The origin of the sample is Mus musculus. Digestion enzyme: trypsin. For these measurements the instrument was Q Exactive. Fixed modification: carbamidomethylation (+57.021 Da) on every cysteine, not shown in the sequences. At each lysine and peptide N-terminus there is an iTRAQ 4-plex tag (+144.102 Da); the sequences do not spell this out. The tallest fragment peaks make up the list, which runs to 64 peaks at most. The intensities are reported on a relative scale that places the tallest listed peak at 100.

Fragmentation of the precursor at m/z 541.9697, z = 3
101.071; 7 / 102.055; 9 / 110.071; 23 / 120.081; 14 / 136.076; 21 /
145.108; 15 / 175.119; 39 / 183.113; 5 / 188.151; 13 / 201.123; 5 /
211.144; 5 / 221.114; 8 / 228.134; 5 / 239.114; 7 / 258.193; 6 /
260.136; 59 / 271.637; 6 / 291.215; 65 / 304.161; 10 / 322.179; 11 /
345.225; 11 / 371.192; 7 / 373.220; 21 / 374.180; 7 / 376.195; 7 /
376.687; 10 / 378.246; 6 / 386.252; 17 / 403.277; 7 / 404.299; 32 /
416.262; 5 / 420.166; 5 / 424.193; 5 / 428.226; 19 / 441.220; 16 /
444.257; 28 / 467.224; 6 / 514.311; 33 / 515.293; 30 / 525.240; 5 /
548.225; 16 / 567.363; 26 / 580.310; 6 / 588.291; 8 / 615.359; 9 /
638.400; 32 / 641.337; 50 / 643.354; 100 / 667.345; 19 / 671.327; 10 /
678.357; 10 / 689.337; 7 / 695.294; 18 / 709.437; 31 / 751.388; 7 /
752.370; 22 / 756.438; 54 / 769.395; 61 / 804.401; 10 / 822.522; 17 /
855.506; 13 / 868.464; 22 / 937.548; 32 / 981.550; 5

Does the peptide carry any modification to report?
No, none to report.

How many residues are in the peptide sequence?
A total of 12 residues.

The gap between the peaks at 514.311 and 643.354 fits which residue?
The peaks are 129.043 apart, matching glutamate (E) with residue mass 129.043.

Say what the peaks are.
- y1, 175.119
- y2, 304.161
- y3, 441.220
- y3++, 221.114
- y4++, 271.637
- y5, 641.337
- y6, 769.395
- y7, 868.464
- y8, 981.550
- b1, 258.193
- b2, 386.252
- b3, 514.311
- b4, 643.354
- b5, 756.438
- b6, 855.506
- y3-NH3, 424.193
- y4-NH3, 525.240
- y6-H2O, 751.388
- y6-NH3, 752.370
- y6-H2O++, 376.195
- y6-NH3++, 376.687
- a4, 615.359
- internal VT-H2O, 183.113
- internal VT, 201.123
- internal VQ, 228.134
- internal TH, 239.114
- internal QEL, 371.192
- internal VTHE, 467.224
- Q immonium, 101.071
- E immonium, 102.055
- H immonium, 110.071
- tag ion, 145.108

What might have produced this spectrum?
LQQELVQVTHER, 99%

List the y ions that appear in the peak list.
y1, y2, y3, y4, y5, y6, y7 and y8.

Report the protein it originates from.
Coiled-coil domain-containing protein 40 (Ccdc40, Q8BI79), residues 830 to 841.

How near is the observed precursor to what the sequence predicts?
Theory gives m/z 541.9693; the error is then +0.7 ppm.